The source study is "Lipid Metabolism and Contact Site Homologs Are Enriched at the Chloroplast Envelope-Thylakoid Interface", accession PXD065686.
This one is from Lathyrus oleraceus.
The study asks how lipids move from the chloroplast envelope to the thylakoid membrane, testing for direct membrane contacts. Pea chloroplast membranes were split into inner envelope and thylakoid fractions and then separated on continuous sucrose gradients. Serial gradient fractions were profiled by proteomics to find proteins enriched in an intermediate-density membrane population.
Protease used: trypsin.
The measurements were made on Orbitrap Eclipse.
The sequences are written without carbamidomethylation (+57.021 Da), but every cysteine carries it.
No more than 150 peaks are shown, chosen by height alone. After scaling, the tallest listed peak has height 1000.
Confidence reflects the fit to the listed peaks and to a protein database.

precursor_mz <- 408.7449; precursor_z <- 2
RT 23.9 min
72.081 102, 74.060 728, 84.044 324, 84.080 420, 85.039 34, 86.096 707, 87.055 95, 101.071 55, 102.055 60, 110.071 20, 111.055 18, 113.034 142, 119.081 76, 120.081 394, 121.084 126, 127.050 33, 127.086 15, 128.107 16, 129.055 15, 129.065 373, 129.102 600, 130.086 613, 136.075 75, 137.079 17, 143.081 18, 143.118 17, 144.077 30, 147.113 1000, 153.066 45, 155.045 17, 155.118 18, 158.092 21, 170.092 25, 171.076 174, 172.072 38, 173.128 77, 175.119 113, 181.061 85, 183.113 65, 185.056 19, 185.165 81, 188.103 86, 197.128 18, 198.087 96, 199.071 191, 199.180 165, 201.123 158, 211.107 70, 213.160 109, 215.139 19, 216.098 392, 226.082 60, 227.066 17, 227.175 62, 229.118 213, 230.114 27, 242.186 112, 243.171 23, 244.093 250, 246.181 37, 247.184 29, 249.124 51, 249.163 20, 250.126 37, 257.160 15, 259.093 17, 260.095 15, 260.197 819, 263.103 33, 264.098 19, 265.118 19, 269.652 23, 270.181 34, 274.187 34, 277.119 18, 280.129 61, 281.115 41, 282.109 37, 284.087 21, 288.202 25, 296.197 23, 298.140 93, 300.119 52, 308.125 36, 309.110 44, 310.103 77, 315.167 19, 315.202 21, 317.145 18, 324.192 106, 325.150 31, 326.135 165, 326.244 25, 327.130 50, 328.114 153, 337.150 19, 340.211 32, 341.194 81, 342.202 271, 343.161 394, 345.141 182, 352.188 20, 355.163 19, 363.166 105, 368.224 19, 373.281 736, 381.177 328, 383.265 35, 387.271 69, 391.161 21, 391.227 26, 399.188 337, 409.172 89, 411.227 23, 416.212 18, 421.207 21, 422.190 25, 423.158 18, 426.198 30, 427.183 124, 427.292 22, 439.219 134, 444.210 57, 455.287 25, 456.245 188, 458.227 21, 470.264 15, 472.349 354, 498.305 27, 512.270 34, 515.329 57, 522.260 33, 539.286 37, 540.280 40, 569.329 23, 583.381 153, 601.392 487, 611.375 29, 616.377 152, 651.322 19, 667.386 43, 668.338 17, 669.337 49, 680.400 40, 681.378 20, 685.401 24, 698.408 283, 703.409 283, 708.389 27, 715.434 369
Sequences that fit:
- TNEVLLK, secure
Precursor mass error: -0.0 ppm | Explained intensity: 66% | Bonds covered: 6 of 6 | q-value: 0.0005 | Protein match: Enoyl reductase (ER) domain-containing protein (KIW84_074707, A0A9D5A093) | Residues: 33-39 | Organism: Pisum sativum | Observed mass: 815.475 Da | Order not fixed by the main ion series: none
Peak labels: 147.11 y(1) +K, 260.20 y(2) +L, 373.28 y(3) +L, 472.35 y(4) +V, 601.39 y(5) +E, 715.43 y(6) +N, 216.10 b(2) +TN, 345.14 b(3) +E, 444.21 b(4) +V, 129.10 y(1)-H2O, 130.09 y(1)-NH3, 242.19 y(2)-H2O, 243.17 y(2)-NH3, 583.38 y(5)-H2O, 698.41 y(6)-NH3, 198.09 b(2)-H2O, 199.07 b(2)-NH3, 327.13 b(3)-H2O, 328.11 b(3)-NH3, 426.20 b(4)-H2O, 427.18 b(4)-NH3, 539.29 b(5)-H2O, 74.06 a(1), 188.10 a(2), 317.15 a(3), 416.21 a(4), 185.17 internal VL-CO, 199.18 internal LL-CO, 211.11 internal EV-H2O, 213.16 internal VL, 226.08 internal NE-H2O, 227.18 internal LL, 229.12 internal EV, 244.09 internal NE, 324.19 internal EVL-H2O, 325.15 internal NEV-H2O, 326.24 internal VLL, 342.20 internal EVL, 343.16 internal NEV, 455.29 internal EVLL, 456.25 internal NEVL, 72.08 V immonium, 84.04 E-H2O immonium, 84.08 K-NH3 immonium, 86.10 L/I immonium, 87.06 N immonium, 102.06 E immonium
Probable second peptide in the scan: LSTQVIR [z=2] - 175.12 y(1), 201.12 b(2), 288.20 y(2), 387.27 y(3), 515.33 y(4), 616.38 y(5), 703.41 y(6)